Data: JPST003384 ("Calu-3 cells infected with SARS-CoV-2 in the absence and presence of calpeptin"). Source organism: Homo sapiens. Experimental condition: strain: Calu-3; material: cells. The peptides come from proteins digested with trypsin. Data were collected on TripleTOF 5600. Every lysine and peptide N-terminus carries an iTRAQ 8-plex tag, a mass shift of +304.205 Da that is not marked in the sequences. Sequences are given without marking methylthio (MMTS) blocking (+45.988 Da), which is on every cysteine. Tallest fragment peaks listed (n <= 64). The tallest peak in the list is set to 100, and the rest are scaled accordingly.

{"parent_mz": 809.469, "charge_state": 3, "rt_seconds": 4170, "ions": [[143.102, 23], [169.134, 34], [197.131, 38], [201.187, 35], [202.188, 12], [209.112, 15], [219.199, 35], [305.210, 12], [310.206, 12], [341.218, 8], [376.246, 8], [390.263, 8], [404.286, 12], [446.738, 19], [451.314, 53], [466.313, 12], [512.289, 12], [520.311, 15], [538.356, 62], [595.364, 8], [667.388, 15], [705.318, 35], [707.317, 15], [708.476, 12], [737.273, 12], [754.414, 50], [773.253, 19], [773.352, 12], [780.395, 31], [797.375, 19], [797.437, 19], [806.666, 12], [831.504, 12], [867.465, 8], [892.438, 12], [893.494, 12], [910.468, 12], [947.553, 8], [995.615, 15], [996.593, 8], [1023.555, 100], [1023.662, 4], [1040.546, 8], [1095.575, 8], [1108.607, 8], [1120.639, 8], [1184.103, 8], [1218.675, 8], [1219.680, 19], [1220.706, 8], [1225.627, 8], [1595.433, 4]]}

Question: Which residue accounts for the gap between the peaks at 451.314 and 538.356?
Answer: A gap of 87.042 fits serine (S), residue mass 87.032.

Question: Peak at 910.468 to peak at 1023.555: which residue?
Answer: The step is 113.087; leucine or isoleucine (L/I) has residue mass 113.084 and matches it.

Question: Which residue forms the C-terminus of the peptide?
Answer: It is lysine (K).

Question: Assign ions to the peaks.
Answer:
451.314,y1
538.356,y2
667.388,y3
754.414,y4
910.468,b5
1023.555,b6
1219.680,b8
595.364,y9-H2O^2
341.218,internal LVGA
305.210,whole tag

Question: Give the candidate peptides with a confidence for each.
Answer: DEFTIIPVLVGALSESK
ID confidence: almost certain, 99%

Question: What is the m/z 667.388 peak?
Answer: m/z 667.388 represents y3, namely the last 3 residues (ESK), charge 1+.

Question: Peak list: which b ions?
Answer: b5, b6 and b8.

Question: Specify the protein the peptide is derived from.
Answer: Protein MEMO1 (MEMO1, Q9Y316), residues 149 to 165.

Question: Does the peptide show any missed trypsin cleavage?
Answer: None present.